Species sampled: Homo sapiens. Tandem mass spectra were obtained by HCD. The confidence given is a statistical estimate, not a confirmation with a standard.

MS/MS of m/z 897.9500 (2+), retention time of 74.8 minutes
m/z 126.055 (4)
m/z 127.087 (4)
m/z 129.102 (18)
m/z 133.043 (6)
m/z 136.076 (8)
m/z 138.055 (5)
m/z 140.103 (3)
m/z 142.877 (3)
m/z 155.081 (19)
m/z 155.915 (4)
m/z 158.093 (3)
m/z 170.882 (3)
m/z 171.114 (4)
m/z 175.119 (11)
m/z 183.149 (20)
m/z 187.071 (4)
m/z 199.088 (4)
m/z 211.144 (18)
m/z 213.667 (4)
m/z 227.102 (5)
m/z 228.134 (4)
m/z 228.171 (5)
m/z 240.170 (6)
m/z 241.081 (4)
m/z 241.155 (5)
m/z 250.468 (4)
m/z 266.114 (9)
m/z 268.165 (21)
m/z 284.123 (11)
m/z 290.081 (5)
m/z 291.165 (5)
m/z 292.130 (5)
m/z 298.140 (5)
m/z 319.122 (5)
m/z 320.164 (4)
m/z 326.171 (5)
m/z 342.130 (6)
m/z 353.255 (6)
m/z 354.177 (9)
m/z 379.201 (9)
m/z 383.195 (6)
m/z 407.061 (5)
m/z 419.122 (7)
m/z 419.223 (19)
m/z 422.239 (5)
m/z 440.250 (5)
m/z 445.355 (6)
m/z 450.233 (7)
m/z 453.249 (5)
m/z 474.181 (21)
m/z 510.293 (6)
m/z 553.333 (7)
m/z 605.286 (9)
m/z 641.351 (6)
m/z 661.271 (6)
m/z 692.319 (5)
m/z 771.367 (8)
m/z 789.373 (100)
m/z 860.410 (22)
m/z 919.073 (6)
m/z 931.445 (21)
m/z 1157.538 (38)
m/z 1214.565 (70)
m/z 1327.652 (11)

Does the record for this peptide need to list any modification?
No, nothing to report.

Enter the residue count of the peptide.
The peptide is 20 residues long.

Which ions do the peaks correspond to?
291.17 y3 +GSK, 419.22 y5 +GA, 605.29 y7 +GE, 692.32 y8 +S, 789.37 y9 +P, 860.41 y10 +A, 931.45 y11 +A, 1157.54 y13 +PE, 1214.57 y14 +G, 1327.65 y15 +L, 129.10 y1-H2O, 771.37 y9-H2O, 450.23 b5-H2O, 127.09 internal GP-CO, 155.08 internal GP, 171.11 internal LG, 183.15 internal PL-CO, 187.07 internal EG, 211.14 internal PL, 227.10 internal PE, 266.11 internal EGP-H2O, 268.17 internal GPL, 284.12 internal EGP, 298.14 internal PEA

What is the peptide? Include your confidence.
AEGPLLGPEAAPSGEGAGSK, probability 0.99

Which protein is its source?
Protein cholesin (CHLSN, Q9BRJ6), residues 24 to 43.

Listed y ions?
y3, y5, y7, y8, y9, y10, y11, y13, y14 and y15.

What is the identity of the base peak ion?
What appears at m/z 789.373 is y9, namely the last 9 residues (PSGEGAGSK), charge 1+.